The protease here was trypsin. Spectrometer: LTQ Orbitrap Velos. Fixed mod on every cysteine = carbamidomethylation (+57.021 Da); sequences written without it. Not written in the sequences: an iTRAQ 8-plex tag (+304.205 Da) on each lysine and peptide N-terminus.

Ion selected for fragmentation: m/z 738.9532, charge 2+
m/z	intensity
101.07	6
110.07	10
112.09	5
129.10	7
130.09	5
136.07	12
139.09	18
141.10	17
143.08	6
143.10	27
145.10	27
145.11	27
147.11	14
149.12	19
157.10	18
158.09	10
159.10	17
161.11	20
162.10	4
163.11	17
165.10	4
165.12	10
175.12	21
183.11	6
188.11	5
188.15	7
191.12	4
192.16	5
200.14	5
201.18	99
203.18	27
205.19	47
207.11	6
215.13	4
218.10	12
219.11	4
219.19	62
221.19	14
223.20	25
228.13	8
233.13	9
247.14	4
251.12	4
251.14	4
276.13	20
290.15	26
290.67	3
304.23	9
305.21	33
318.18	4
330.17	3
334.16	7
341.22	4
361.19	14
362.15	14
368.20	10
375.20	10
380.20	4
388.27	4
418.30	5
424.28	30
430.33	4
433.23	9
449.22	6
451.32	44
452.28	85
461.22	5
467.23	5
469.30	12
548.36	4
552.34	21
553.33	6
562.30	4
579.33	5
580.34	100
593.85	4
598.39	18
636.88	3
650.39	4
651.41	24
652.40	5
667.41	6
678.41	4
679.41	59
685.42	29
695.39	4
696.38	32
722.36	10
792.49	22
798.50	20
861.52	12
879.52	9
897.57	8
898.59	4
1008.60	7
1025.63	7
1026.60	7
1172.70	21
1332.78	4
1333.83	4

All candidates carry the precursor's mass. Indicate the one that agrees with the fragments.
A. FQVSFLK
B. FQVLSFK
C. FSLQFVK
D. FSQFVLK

Option: B; peptide: FQVLSFK.

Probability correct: 99%
Peak annotations:
101.07	imm. Q
305.21	whole tag
341.22	int QVL
424.28	a1
451.32	y1
452.28	b1
552.34	a2
580.34	b2
598.39	y2
651.41	a3
667.41	y3-H2O
679.41	b3
685.42	y3
792.49	b4
798.50	y4
861.52	b5-H2O
879.52	b5
897.57	y5
1025.63	y6